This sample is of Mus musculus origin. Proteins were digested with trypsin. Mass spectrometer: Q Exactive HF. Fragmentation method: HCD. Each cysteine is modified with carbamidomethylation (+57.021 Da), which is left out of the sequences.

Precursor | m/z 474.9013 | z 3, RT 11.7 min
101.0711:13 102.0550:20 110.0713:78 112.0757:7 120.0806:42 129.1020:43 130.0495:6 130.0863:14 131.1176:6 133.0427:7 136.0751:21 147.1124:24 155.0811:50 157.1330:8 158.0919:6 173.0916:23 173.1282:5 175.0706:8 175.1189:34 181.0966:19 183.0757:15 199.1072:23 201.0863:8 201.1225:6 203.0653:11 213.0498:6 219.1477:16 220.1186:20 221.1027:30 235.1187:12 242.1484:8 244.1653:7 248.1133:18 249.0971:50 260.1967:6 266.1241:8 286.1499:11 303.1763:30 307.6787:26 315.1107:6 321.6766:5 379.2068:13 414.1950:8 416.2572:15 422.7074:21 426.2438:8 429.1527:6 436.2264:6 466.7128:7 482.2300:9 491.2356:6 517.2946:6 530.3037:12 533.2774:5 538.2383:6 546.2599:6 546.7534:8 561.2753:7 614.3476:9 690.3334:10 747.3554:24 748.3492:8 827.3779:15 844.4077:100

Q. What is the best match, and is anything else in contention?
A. EALQHPGCNIQR
Match probability: 99%

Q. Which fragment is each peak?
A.
175.1189 y(1) +R
303.1763 y(2) +Q
416.2572 y(3) +I
530.3037 y(4) +N
690.3334 y(5) +C
747.3554 y(6) +G
844.4077 y(7) +P
422.7074 y(7)++
491.2356 y(8)++ +H
201.0863 b(2) +EA
158.0919 y(1)-NH3
286.1499 y(2)-NH3
827.3779 y(7)-NH3
414.1950 y(7)-NH3++
546.7534 y(9)-NH3++
183.0757 b(2)-H2O
561.2753 b(5)-H2O
102.0550 a(1)
173.0916 a(2)
155.0811 int(PG)
235.1187 int(HP)
242.1484 int(LQ)
266.1241 int(QH)
315.1107 int(PGC)
379.2068 int(LQH)
429.1527 int(PGCN)
101.0711 Imm-Q
110.0713 Imm-H
133.0427 Imm-C(cam)

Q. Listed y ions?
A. y1, y2, y3, y4, y5, y6, y7 and y8.